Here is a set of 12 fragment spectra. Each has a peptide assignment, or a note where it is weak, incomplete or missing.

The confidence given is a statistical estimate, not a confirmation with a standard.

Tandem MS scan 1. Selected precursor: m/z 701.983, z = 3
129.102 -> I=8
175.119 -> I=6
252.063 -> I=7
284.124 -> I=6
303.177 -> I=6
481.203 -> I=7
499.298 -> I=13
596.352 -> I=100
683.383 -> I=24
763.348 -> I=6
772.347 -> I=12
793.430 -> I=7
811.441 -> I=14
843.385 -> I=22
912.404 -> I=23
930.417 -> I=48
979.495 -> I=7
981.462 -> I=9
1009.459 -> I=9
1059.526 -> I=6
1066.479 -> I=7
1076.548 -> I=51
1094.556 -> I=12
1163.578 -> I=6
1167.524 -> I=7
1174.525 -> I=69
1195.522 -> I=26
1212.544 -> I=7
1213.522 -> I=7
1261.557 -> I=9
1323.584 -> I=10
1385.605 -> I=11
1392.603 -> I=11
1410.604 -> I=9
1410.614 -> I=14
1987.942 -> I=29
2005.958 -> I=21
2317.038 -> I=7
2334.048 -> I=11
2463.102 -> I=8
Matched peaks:
- y1, 175.119
- y2, 303.177
- y4, 499.298
- y5, 596.352
- y6, 763.348
- y10, 1174.525
- y11, 1261.557
- b8, 772.347
- b9, 843.385
- b10, 930.417
- b13, 1213.522
- y7-H3PO4, 793.430
- y9-H3PO4, 979.495
- y10-H3PO4, 1076.548
- y11-H3PO4, 1163.578
- b10-H2O, 912.404
- b11-H2O, 1009.459
- b12-H2O, 1066.479
- b13-H2O, 1195.522
- b14-H2O, 1323.584
- b15-H3PO4, 1410.614
- int. PGE, 284.124
Potential peptides:
* KEGEGAEAASPGEQS[+79.9663]PPVQR [favoured, 70%]
* KEGEGAEAAS[+79.9663]PGEQSPPVQR [outside chance, 30%]
Localization is not certain.

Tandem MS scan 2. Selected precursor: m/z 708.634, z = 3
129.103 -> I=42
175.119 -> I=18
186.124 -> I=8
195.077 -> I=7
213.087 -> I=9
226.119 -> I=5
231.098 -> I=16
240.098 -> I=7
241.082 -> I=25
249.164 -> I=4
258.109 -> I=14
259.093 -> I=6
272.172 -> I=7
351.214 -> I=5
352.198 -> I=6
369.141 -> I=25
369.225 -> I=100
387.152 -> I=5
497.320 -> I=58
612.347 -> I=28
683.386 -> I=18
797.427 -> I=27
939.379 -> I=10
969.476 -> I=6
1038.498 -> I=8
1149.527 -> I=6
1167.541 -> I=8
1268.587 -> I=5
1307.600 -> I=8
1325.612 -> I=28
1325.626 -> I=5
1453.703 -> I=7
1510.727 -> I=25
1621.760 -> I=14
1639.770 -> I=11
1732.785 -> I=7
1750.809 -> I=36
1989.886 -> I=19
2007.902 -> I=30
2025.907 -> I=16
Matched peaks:
- y1, 175.119
- y2, 272.172
- y3, 369.225
- y4, 497.320
- y4²⁺, 249.164
- y5, 612.347
- y6, 683.386
- y7, 797.427
- y9, 969.476
- b2, 259.093
- b3, 387.152
- y3-H2O, 351.214
- y3-NH3, 352.198
- y10-H3PO4, 1038.498
- y11-H3PO4, 1167.541
- y12-H3PO4, 1268.587
- y13-H3PO4, 1325.612
- y14-H3PO4, 1453.703
- y15-H3PO4, 1510.727
- y16-H3PO4, 1639.770
- b2-H2O, 241.082
- b3-H2O, 369.141
- a2, 231.098
- int. GK, 186.124
- int. EQ-H2O, 240.098
- int. EQ, 258.109
Potential peptides:
* EEQEGKGTES[+79.9663]GDNADKPPR [probable, 95%]
Elemental formula: C81H131N26O39P; Bonds covered: 10 of 18; Protein's organism: Exaiptasia diaphana; Residues whose order the peaks leave open: E4-S10, G11-D12

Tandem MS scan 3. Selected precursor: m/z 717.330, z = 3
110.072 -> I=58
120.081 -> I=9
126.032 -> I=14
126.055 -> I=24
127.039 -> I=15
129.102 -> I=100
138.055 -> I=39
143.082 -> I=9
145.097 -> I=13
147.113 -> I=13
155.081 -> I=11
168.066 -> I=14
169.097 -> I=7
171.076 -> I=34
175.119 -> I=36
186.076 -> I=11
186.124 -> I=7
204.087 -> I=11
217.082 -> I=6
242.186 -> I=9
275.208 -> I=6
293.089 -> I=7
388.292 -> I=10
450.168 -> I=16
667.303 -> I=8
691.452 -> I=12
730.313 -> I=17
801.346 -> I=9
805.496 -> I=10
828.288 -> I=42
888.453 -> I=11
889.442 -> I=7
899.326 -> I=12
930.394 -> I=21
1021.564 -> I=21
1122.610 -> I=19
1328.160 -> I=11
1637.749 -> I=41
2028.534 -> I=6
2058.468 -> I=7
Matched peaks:
- y1, 147.113
- y2, 275.208
- y3, 388.292
- y6, 691.452
- y7, 805.496
- y9, 1021.564
- y10, 1122.610
- b7, 828.288
- b8, 899.326
- b8²⁺, 450.168
- y1-H2O, 129.102
- b7-H3PO4, 730.313
- b8-H3PO4, 801.346
- b9-H3PO4, 930.394
- imm(F), 120.081
Potential peptides:
* RSSSS[+79.9663]ENAETSENGFVLKK [outside chance, 25%]
* RSSS[+79.9663]SENAETSENGFVLKK [outside chance, 25%]
* RSS[+79.9663]SSENAETSENGFVLKK [outside chance, 25%]
* RS[+79.9663]SSSENAETSENGFVLKK [outside chance, 25%]
Localization is not certain.
Protein's organism: Exaiptasia diaphana

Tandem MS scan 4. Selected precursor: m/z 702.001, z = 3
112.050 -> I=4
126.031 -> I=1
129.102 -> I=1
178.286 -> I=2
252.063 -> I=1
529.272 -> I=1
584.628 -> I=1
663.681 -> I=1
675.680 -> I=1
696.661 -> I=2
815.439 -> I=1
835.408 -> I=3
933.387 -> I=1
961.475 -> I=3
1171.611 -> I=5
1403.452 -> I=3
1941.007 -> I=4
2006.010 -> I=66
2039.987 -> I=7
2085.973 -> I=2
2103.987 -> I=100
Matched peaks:
- y4, 529.272
- y8, 961.475
- y10, 1171.611
- b8, 933.387
- b8-H3PO4, 835.408
- prec, 2103.987
Potential peptides:
* RS[+79.9663]SYSGSKPIM[+15.9949]ITAPQER [outside chance, 15%]
* RSS[+79.9663]YSGSKPIM[+15.9949]ITAPQER [outside chance, 15%]
* RSSYS[+79.9663]GSKPIM[+15.9949]ITAPQER [outside chance, 15%]
* RSSYSGS[+79.9663]KPIM[+15.9949]ITAPQER [outside chance, 10%]
Localization is not certain.

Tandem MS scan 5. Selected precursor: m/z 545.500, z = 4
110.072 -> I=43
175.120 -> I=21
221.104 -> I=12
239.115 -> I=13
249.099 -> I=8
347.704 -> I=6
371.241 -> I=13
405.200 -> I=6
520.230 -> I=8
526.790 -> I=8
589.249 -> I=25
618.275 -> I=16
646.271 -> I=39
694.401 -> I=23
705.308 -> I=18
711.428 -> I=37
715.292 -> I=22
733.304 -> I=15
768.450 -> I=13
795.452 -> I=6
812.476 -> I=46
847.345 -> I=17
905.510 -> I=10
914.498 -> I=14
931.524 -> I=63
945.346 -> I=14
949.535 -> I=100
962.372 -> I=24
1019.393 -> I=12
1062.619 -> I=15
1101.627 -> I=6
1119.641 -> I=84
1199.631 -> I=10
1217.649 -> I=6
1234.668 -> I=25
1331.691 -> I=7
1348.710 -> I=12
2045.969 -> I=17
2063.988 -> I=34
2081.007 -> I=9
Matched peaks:
- y1, 175.120
- y3, 371.241
- y6, 711.428
- y7, 812.476
- y8, 949.535
- y9, 1062.619
- y10, 1119.641
- y11, 1234.668
- y12, 1348.710
- b2, 249.099
- b3, 405.200
- b4, 520.230
- y6-NH3, 694.401
- y6-NH3²⁺, 347.704
- y7-NH3, 795.452
- y8-H2O, 931.524
- y10-H2O, 1101.627
- y11-NH3, 1217.649
- y12-NH3, 1331.691
- b5-H3PO4, 589.249
- b6-H3PO4, 646.271
- b7-H3PO4, 733.304
- b8-H3PO4, 847.345
- b9-H3PO4, 962.372
- b10-H3PO4, 1019.393
- a2, 221.104
- int. HT, 239.115
- imm(H), 110.072
Potential peptides:
* [-17.0265]-QHRDS[+79.9663]GSNDGLHTPSRPVR [favoured, 65%]
* [-17.0265]-QHRDSGS[+79.9663]NDGLHTPSRPVR [outside chance, 30%]
Localization is not certain.

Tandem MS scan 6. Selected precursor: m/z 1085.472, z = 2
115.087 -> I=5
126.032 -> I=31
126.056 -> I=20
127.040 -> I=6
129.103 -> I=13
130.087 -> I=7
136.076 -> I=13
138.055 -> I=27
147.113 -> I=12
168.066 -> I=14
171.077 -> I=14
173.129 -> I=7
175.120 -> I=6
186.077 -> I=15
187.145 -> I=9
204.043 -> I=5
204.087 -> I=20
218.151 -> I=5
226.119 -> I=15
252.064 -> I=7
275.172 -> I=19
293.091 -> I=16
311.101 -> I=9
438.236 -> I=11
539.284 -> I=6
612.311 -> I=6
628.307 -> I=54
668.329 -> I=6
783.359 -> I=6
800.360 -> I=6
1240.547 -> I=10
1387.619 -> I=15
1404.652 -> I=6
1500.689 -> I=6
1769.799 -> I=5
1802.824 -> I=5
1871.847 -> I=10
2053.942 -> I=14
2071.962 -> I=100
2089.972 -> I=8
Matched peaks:
- y1, 147.113
- y2, 218.151
- y3, 275.172
- y4, 438.236
- y5, 539.284
- y6, 668.329
- y7, 783.359
- y11, 1240.547
- y12, 1387.619
- y13, 1500.689
- y16, 1802.824
- y1-H2O, 129.103
- y1-NH3, 130.087
- y17-H2O, 1871.847
- b13-H3PO4, 1404.652
- imm(Y), 136.076
Potential peptides:
* S[+79.9663]ISSSQLFGERDDETYGAK [uncertain, 55%]
* SIS[+79.9663]SSQLFGERDDETYGAK [outside chance, 35%]
Localization is not certain.
Protein's organism: Exaiptasia diaphana

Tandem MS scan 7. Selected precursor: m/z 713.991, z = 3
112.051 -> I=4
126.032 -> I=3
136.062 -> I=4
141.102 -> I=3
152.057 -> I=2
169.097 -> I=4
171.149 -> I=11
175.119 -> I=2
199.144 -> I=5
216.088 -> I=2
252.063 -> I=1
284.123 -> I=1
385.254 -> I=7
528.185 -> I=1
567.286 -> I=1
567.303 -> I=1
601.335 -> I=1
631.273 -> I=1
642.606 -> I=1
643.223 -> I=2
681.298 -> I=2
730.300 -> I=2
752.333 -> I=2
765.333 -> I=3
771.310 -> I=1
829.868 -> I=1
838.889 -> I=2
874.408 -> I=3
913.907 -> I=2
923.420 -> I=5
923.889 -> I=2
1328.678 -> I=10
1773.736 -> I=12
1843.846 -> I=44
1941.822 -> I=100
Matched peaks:
- y1, 175.119
- y3, 385.254
- y5, 681.298
- y6, 752.333
- y12²⁺, 765.333
- y13²⁺, 829.868
- y14, 1773.736
- y16, 1941.822
- b2, 199.144
- y16-H3PO4, 1843.846
- a2, 171.149
- int. PA-CO, 141.102
- int. PA, 169.097
- int. PAD, 284.123
- int. PADEDD, 643.223
Potential peptides:
* VVPADEDDYQQKAES[+79.9663]PIR [probable, 90%]
Elemental formula: C88H139N24O36P; Bonds covered: 8 of 17; Protein's organism: Exaiptasia diaphana; Residues whose order the peaks leave open: P3-A4, D7-K12, E14-S15, P16-I17

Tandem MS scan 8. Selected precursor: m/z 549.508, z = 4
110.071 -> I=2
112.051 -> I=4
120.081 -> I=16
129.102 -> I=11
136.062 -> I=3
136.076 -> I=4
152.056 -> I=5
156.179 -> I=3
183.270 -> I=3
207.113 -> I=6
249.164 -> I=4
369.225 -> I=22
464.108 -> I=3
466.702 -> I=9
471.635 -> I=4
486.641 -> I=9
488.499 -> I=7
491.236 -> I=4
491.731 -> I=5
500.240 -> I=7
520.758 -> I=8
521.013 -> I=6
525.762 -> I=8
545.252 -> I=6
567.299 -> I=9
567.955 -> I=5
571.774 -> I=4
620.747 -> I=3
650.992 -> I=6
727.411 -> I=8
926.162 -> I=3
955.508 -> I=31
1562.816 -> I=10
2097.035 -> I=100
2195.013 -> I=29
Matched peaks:
- y3, 369.225
- y4²⁺, 249.164
- y6, 727.411
- y8, 955.508
- y14-H3PO4, 1562.816
- b8-H3PO4²⁺, 466.702
- b10-H3PO4²⁺, 571.774
- a2, 207.113
- prec-NH3⁴⁺, 545.252
- prec, 2195.013
- imm(H), 110.071
- imm(F), 120.081
- imm(Y), 136.076
Potential peptides:
* FSYHGS[+79.9663]RDPIPMTEKPPR [uncertain, 60%]
* FS[+79.9663]YHGSRDPIPMTEKPPR [outside chance, 25%]
Localization is not certain.
Protein's organism: Exaiptasia diaphana

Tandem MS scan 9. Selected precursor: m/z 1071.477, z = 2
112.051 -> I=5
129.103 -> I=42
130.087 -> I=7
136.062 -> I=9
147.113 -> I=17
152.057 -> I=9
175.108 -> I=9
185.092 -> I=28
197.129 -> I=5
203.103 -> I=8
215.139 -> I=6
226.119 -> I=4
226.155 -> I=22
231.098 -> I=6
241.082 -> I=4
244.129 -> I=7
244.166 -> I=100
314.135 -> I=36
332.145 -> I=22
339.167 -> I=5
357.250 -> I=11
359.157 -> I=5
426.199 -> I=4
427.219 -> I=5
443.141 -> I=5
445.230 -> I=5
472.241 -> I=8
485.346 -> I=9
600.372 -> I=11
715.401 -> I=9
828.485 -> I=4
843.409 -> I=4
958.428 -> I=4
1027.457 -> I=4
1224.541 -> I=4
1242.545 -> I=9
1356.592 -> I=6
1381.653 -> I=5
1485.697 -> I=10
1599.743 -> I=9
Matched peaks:
- y1, 147.113
- y2, 244.166
- y3, 357.250
- y4, 485.346
- y5, 600.372
- y6, 715.401
- y7, 828.485
- b2, 203.103
- b3, 332.145
- b4, 445.230
- y1-H2O, 129.103
- y1-NH3, 130.087
- y2-H2O, 226.155
- y13-H3PO4, 1485.697
- y14-H3PO4, 1599.743
- b2-H2O, 185.092
- b3-H2O, 314.135
- b4-H2O, 427.219
- a2, 175.108
- int. TE, 231.098
- int. DK, 244.129
- int. DDK, 359.157
- int. IDDK, 472.241
Potential peptides:
* TTELNSQS[+79.9663]DEEIDDKIPK [favoured, 70%]
* TTELNS[+79.9663]QSDEEIDDKIPK [outside chance, 30%]
Localization is not certain.
Protein's organism: Exaiptasia diaphana

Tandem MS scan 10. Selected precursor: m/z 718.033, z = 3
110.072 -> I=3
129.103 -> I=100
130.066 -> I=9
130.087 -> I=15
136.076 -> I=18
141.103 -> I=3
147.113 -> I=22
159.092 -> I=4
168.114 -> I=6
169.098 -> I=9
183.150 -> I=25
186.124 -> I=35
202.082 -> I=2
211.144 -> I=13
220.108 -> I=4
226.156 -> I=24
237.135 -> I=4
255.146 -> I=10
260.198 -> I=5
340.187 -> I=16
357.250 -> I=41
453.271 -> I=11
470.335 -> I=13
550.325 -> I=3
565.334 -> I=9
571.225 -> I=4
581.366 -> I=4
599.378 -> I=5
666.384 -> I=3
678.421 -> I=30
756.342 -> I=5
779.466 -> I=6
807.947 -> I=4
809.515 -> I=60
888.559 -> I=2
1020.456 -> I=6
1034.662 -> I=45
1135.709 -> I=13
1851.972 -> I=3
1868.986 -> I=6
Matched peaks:
- y1, 147.113
- y2, 260.198
- y3, 357.250
- y4, 470.335
- y5, 599.378
- y7, 809.515
- y9, 1034.662
- y10, 1135.709
- b2, 186.124
- y1-H2O, 129.103
- y1-NH3, 130.087
- y5-H2O, 581.366
- y16-H3PO4, 1868.986
- b2-H2O, 168.114
- b2-NH3, 169.098
- b3-H3PO4, 255.146
- b7-H3PO4, 756.342
- b9-H3PO4, 1020.456
- int. PI-CO, 183.150
- int. SN, 202.082
- int. PI, 211.144
- int. PK, 226.156
- int. PIE, 340.187
- int. PIEL, 453.271
- int. PIELP, 550.325
- int. PKPIE, 565.334
- int. PKPIEL, 678.421
- imm(Y), 136.076
- imm(W), 159.092
Potential peptides:
* GKS[+79.9663]WSNNYTPKPIELPIK [uncertain, 50%]
* GKSWS[+79.9663]NNYTPKPIELPIK [uncertain, 45%]
Localization is not certain.
Protein's organism: Exaiptasia diaphana

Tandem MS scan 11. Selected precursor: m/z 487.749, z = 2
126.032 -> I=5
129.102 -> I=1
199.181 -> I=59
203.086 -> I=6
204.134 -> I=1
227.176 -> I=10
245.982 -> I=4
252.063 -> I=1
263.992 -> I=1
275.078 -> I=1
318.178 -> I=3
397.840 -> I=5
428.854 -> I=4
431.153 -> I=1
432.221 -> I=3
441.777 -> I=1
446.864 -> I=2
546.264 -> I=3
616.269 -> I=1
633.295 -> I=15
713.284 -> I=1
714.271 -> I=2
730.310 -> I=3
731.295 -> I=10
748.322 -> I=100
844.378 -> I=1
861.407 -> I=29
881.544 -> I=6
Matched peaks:
- y2, 204.134
- y3, 318.178
- y4, 432.221
- y5, 546.264
- y6, 633.295
- y7, 748.322
- y8, 861.407
- b2, 227.176
- y1-H2O, 129.102
- y6-NH3, 616.269
- y7-H2O, 730.310
- y7-NH3, 731.295
- y8-NH3, 844.378
- a2, 199.181
- int. DSNN, 431.153
Potential peptides:
* IIDSNNNGK [secure, 99%]
Elemental formula: C39H67N13O16; Bonds covered: 7 of 8; Protein's organism: Exaiptasia diaphana; Residues whose order the peaks leave open: G8-K9

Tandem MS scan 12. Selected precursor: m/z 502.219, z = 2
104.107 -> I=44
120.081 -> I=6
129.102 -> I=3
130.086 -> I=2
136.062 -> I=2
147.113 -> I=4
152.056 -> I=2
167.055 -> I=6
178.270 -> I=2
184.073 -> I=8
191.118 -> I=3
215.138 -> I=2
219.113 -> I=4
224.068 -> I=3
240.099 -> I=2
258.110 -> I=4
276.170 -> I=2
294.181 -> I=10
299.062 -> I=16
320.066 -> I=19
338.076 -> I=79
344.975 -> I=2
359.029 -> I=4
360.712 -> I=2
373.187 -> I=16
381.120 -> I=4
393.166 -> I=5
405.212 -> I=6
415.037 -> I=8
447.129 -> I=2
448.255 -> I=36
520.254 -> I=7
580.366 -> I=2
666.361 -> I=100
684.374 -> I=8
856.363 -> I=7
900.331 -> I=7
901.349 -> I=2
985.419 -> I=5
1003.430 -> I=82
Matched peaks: -
Potential peptides: no peptide assigned

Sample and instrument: The biological material was derived from Exaiptasia diaphana. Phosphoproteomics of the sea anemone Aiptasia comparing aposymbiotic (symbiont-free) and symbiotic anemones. For digestion, trypsin was used. These are deconvoluted peaks, so an ion of higher charge, the precursor included, can appear at its 1+ m/z.